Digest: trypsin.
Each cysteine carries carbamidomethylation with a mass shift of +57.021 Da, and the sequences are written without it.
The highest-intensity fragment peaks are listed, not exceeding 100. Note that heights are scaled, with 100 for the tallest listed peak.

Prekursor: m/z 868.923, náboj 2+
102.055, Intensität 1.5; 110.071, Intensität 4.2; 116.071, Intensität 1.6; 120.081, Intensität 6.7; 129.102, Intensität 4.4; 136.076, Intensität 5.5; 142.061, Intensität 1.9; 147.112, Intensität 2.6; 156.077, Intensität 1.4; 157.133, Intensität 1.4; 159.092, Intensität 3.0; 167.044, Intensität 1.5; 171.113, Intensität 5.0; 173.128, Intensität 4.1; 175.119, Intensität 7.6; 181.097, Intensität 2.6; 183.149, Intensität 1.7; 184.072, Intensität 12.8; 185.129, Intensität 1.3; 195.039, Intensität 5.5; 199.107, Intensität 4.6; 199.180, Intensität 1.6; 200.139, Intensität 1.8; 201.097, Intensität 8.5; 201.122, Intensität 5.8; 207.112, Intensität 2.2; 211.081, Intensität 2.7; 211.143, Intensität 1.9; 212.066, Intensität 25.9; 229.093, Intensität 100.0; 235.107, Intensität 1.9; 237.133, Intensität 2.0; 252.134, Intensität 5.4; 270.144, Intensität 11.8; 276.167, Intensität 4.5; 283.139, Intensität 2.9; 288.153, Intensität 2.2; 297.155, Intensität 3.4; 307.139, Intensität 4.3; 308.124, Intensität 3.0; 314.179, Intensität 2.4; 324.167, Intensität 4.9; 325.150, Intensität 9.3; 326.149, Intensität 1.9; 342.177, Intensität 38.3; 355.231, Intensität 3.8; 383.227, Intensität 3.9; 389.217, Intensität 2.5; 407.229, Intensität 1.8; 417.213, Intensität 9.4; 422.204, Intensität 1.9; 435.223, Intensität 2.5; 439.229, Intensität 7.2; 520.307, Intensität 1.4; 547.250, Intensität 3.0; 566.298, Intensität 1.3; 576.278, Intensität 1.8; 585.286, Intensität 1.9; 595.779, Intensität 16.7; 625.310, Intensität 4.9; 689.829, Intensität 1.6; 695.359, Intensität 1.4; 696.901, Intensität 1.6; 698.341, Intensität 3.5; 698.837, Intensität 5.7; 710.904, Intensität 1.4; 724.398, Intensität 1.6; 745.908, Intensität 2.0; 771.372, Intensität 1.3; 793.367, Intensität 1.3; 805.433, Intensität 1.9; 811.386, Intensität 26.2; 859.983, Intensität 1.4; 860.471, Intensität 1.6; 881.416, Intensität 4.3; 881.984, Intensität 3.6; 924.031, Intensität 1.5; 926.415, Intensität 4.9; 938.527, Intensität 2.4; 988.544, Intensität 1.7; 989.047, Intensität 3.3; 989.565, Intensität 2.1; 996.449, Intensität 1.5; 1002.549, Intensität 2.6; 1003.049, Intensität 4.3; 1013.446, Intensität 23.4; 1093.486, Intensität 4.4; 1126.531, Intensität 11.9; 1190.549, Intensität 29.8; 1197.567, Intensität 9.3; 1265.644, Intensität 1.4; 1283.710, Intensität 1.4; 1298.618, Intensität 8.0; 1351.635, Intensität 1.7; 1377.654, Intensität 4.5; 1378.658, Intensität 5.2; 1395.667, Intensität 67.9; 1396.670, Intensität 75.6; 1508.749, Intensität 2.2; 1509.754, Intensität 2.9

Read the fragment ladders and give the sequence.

The precursor, m/z 868.923 with charge state 2+, has neutral mass 1735.831 Da.

y series | from C-terminus | start H2O + H+ (19.018):
y1 175.119: +156.101 = R
y2 276.167: +101.048 = T
y4 625.310: +349.143 = a gap that could be W + Y
y5 811.386: +186.076 = W
y6 926.415: +115.029 = D
y7 1013.446: +87.031 = S
y8 1126.531: +113.085 = L/I
y9 1197.567: +71.036 = A
y11 1395.667: +198.100 = a gap that could be P + T
y12 1508.749: +113.082 = L/I
Going from the last y ion to the whole peptide (MH+): 228.09 = a gap that could be M + P, or N + N

The b series goes from the N-terminus, and its starting value is a proton (1.007):
b2 229.093: +228.086 = a gap that could be M + P, or N + N
b3 342.177: +113.084 = L/I
b4 439.229: +97.052 = P
b ion 724.398: +285.169 = a stretch of undetermined residues
b ion 1298.618: +574.220 = a stretch of undetermined residues
From the last b ion to the whole peptide (MH+ - H2O): 420.21 = a stretch of undetermined residues

Joining the ladders at b 439.229 and y 1197.567: 101.05 = T
Joining the ladders at b 1298.618 and y 625.310: 186.08 = W
Joining the ladders at b 1298.618 and y 276.167: 163.06 = Y

That gives <228.086>LPTALSDWWYTR; these steps do not settle the rest. L stands for leucine or isoleucine, which have the same mass.

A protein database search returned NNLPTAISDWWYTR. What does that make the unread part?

228.086 Da is NN, whose residues add up to 228.086.
Calculated mass 1735.832 Da; observed 1735.831 Da.

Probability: 0.99
Identified fragments:
229.093	b2
1396.670	y11 iso1
1395.667	y11
342.177	b3
811.386	y5
212.066	b2-NH3
1013.446	y7
1126.531	y8
270.144	PTA internal
1197.567	y9
325.150	b3-NH3
201.097	a2
1298.618	b11
175.119	y1
439.229	b4
201.122	IS internal
698.837	y11^2+ iso1
136.076	immonium Y
252.134	PTA-H2O internal
1378.658	y11-H2O iso1
171.113	PT-CO internal
625.310	y4
926.415	y6
324.167	b3-H2O
199.107	PT internal
276.167	y2
1377.654	y11-H2O
173.128	IS-CO internal
383.227	LPTA internal
698.341	y11^2+
159.092	immonium W
1509.754	y12 iso1
211.081	b2-H2O
181.097	PT-H2O internal
314.179	a3
1508.749	y12
422.204	b4-NH3
211.143	LP internal
585.286	PTAISD internal
183.149	LP-CO internal
724.398	b7
689.829	y11-NH3^2+
157.133	AI-CO internal
185.129	AI internal